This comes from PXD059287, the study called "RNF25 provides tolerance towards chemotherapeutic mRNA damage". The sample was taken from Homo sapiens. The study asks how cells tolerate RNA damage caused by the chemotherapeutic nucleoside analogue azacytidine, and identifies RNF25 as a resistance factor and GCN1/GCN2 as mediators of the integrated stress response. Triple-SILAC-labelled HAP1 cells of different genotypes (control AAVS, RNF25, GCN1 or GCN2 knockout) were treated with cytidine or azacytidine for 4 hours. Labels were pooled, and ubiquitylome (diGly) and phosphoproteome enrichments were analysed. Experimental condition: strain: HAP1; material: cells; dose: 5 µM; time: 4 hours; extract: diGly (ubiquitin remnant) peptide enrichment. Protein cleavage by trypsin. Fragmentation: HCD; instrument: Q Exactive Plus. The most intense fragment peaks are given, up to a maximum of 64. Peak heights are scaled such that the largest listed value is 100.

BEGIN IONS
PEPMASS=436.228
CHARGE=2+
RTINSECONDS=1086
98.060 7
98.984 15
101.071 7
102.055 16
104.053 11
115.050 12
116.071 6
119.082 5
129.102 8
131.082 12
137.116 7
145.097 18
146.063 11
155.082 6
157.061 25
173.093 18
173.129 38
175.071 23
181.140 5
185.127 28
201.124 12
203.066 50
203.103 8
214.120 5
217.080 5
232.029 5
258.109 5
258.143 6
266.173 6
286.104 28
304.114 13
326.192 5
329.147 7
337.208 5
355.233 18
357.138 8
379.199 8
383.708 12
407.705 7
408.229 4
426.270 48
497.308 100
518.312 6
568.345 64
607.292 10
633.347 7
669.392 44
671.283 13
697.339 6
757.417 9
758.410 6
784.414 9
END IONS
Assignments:
mz,ion
185.127,y1
355.233,y3
426.270,y4
497.308,y5
568.345,y6
669.392,y7
784.414,y8
203.066,b2
304.114,b3
326.192,y7-H2O(2+)
383.708,y8-H2O(2+)
286.104,b3-H2O
357.138,b4-H2O
175.071,a2
145.097,internal-TA-CO
155.082,internal-TA-H2O
173.093,internal-TA
214.120,internal-AAA
217.080,internal-DT
ID: SDTAAAAVR(+10) (confidence 99%)
PTMs: a heavy SILAC label on R9 | Molecular formula: C28[13C]6H60N8[15N]4O14 | Calculated mass: 870.4435 Da | Bond coverage: 7 of 8 | Observed mass: 870.441 Da | Order not shown by the fragments: A7-V8